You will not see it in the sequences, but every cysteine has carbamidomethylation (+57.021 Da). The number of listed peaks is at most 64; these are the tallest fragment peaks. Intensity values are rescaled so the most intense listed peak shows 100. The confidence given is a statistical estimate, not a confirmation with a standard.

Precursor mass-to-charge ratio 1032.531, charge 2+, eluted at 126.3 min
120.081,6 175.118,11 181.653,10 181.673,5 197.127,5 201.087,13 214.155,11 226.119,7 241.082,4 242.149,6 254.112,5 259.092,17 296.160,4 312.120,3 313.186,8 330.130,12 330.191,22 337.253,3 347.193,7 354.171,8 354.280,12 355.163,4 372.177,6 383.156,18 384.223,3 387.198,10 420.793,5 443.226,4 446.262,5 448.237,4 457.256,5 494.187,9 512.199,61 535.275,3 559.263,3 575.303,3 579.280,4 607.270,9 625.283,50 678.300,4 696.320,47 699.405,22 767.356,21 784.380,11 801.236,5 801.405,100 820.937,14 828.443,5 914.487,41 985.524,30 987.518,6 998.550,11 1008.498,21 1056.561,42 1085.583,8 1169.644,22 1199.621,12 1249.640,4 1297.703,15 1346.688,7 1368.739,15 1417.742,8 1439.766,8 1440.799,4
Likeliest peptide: [-17.0265]-QAAEELAAQLAALPQQCLR (99%)
PTMs: cyclisation to pyroglutamate on the N-terminus; Share of listed intensity explained: 73%; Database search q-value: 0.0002; Protein: Probable enoyl-CoA hydratase EchA5 (Enoyl hydrase) (Unsaturated acyl-CoA hydratase) (Crotonase) (echA5, I6Y4E8); Location: 186-204; Precursor neutral mass: 2063.047 Da; Order not shown by the fragments: Q1-A3, P14-Q16, C17-L18
Annotated peaks: y1 (175.12), y3 (448.24), y6 (801.41), y7 (914.49), y8 (985.52), y9 (1056.56), y10 (1169.64), y11 (1297.70), y12 (1368.74), y13 (1439.77), b3 (254.11), b4 (383.16), b5 (512.20), b6 (625.28), b7 (696.32), b8 (767.36), b10 (1008.50), y4-NH3 (559.26), y6-NH3 (784.38), b5-H2O (494.19), b6-H2O (607.27), a3 (226.12), a4 (355.16), internal-AE (201.09), internal-QL-CO (214.16), internal-EE-H2O (241.08), internal-QL (242.15), internal-EE (259.09), internal-AEE-H2O (312.12), internal-AQL (313.19), internal-AEE (330.13), internal-EEL (372.18), internal-LAAQ (384.22)

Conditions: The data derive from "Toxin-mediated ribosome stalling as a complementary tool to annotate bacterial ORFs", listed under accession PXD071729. The sample was prepared from Mycobacterium tuberculosis H37Rv. Digestion: trypsin. The measurements were made on Orbitrap Eclipse.